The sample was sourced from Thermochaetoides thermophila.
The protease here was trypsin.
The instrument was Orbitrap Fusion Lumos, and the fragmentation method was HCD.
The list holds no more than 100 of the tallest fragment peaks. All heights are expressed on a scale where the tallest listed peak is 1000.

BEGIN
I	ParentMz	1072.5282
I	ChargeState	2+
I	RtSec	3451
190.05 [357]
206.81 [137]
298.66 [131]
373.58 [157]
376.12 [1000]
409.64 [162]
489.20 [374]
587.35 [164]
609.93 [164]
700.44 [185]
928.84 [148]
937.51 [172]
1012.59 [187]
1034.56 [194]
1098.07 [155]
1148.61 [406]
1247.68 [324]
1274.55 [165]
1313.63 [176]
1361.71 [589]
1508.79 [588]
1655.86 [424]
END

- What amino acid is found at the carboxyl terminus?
  Arginine (R)

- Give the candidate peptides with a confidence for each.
  [Acetyl]-M[Oxidation]EGLFFNVNNGYIEGIIR
Est. probability: 99%

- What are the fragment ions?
  190.05 b1, 376.12 b3, 489.20 b4, 587.35 y5, 700.44 y6, 1034.56 y9, 1148.61 y10, 1247.68 y11, 1361.71 y12, 1508.79 y13, 1655.86 y14

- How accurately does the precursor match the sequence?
  The error is +0.5 ppm, given a calculated m/z of 1072.5277.